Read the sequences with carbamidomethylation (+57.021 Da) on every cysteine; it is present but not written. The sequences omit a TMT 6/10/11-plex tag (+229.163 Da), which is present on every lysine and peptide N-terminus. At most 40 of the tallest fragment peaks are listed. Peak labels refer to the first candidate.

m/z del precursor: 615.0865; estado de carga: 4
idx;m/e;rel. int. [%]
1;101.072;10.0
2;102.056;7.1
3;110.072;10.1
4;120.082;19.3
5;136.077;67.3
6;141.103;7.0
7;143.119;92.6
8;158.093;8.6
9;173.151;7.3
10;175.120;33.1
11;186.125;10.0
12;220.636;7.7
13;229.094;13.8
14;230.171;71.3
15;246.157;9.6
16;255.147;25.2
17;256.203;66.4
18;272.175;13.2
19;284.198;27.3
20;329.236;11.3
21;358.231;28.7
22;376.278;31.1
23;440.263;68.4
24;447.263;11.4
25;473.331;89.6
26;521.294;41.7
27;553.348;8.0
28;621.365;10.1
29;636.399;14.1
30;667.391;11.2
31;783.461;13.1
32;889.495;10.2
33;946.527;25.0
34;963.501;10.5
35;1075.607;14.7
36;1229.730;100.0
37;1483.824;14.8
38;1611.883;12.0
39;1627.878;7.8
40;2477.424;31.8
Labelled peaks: -
First choice: unknown
Measured neutral mass: 2456.317 Da

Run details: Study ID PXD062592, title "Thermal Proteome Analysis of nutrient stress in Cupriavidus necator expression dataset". The sample was obtained from Cupriavidus necator H16. Sample details: strain: H16; material: cells. Digested with trypsin. The peptides were measured on Q Exactive. Charge deconvolution was applied to those fragments whose charge was readable.